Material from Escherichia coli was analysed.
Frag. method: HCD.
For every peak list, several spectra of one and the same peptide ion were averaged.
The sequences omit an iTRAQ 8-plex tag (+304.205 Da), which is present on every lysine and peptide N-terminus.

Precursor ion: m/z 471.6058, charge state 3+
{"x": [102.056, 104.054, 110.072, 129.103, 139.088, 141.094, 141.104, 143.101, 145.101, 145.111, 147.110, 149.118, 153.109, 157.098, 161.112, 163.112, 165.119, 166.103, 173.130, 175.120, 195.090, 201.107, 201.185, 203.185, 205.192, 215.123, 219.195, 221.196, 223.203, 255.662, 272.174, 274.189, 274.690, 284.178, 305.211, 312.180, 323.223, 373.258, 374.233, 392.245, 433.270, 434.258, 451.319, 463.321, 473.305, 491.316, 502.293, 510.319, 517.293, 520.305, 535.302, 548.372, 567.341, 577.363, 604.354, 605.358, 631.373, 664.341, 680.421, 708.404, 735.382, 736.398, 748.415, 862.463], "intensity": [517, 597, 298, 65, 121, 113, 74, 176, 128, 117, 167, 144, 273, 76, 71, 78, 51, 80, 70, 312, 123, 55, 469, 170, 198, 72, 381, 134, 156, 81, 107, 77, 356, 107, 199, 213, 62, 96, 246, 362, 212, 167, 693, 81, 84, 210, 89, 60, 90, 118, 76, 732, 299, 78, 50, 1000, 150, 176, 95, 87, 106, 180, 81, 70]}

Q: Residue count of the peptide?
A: It has 7 residues.

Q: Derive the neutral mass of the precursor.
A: Take the m/z, subtract 1.00728, multiply what remains by 3, and you get 1411.796 Da.

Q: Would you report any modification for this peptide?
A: No modification to report.

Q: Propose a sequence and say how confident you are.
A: SVNMEPK
Estimated probability: 99%

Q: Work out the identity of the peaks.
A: y1+ = 451.32 | y2+ = 548.37 | y2++ = 274.69 | b1+ = 392.25 | b2+ = 491.32 | b3+ = 605.36 | b4+ = 736.40 | b2-H2O+ = 473.31 | a2+ = 463.32 | a3+ = 577.36 | a4+ = 708.40 | immonium E = 102.06 | immonium M = 104.05 | intact tag = 305.21

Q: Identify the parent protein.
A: Succinate dehydrogenase flavoprotein subunit (sdhA, P0AC41), residues 570 to 576.

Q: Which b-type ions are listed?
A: b1, b2, b3 and b4.